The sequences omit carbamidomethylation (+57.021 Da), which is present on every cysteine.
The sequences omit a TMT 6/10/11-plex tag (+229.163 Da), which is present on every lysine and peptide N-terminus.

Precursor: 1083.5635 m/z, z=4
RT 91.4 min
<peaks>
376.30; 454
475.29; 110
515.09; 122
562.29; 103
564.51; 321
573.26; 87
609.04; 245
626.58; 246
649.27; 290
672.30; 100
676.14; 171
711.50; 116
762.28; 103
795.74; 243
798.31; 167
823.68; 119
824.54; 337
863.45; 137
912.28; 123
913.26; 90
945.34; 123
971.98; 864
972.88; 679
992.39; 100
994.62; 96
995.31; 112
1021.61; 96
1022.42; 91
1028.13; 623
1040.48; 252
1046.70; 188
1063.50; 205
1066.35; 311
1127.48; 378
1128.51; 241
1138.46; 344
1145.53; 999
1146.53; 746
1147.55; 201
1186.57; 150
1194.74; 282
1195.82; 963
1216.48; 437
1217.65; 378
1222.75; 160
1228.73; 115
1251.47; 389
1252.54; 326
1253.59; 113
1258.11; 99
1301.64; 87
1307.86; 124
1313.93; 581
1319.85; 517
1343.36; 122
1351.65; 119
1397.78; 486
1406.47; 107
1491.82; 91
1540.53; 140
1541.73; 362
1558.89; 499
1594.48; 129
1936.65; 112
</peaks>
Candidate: TELVSSVTVAPVTSENVNPVCSGGAGPAAVGN[Deamidated]SETLSSVK (90%)
Modifications: deamidation on N32 | Molecular formula: C178[13C]8H310N46[15N]2O67S | Matched intensity: 45% | Bonds covered: 21 of 39 | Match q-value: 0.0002 | Source protein: G protein-regulated inducer of neurite outgrowth 1 (Gprin1, Q3UNH4) | Residues: 263-302 | Species: Mus musculus | Residues whose order the peaks leave open: T1-E2, S5-V7, T8-V9, P11-E15, N16-V17, P19-V20, C21-G24, G26-A28, A29-V30, G31-S33
Ions assigned: 376.30: y1; 475.29: y2; 562.29: y3; 649.27: y4; 762.28: y5; 863.45: y6; 992.39: y7; 1251.47: y10; 711.50: y12++; 1040.48: y20++; 1138.46: y22++; 1301.64: y25++; 1936.65: y38++; 573.26: b3; 672.30: b4; 945.34: b7; 1145.53: b9; 1216.48: b10; 971.98: b17++; 1307.86: b24++; 1343.36: b25++; 1540.53: b30++; 1127.48: b20++ or b9-H2O; 1194.74: y9 or y23++; 1146.53: b9 iso1; 1217.65: b10 iso1; 1252.54: y10 iso1

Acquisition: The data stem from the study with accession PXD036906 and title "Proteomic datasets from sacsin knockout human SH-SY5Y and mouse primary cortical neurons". Organism(s): Mus musculus. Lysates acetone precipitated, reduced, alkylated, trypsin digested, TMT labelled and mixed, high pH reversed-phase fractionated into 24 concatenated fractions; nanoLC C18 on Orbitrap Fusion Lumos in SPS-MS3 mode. Peptides were produced with trypsin as the protease. Fragmented using CID. Expect fragment mass errors of up to 0.5 m/z.